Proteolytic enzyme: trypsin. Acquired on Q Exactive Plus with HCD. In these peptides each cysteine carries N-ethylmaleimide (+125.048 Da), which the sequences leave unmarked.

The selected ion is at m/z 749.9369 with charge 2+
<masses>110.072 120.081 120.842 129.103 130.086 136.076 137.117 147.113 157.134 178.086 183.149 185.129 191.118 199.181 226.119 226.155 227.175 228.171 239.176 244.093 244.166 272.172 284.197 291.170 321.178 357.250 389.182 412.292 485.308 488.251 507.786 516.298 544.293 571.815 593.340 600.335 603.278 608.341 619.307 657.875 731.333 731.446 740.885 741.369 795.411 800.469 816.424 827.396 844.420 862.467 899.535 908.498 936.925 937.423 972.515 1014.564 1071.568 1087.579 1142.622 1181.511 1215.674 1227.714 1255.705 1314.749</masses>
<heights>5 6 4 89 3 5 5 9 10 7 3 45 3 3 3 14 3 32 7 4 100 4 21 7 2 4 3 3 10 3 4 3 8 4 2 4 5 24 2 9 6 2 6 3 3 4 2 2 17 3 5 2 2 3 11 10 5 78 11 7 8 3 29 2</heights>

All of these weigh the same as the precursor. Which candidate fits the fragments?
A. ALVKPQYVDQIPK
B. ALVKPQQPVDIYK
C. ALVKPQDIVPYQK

Option A. Tally of matched b and y ions: 22 for A, 11 for B and 11 for C.

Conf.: 99%
Annotated peaks: 147.113 [y1] | 244.166 [y2] | 357.250 [y3] | 485.308 [y4] | 600.335 [y5] | 862.467 [y7] | 1087.579 [y9] | 544.293 [y9^2] | 1215.674 [y10] | 608.341 [y10^2] | 1314.749 [y11] | 657.875 [y11^2] | 185.129 [b2] | 284.197 [b3] | 412.292 [b4] | 800.469 [b7] | 899.535 [b8] | 1014.564 [b9] | 507.786 [b9^2] | 1142.622 [b10] | 571.815 [b10^2] | 1255.705 [b11] | 129.103 [y1-H2O] | 130.086 [y1-NH3] | 226.155 [y2-H2O] | 972.515 [y8-H2O] | 157.134 [a2] | 1227.714 [a11] | 226.119 [PQ internal] | 228.171 [VK internal] | 244.093 [DQ internal] | 389.182 [PQY internal] | 488.251 [PQYV internal] | 603.278 [PQYVD internal] | 731.333 [PQYVDQ internal] | 136.076 [imm. Y]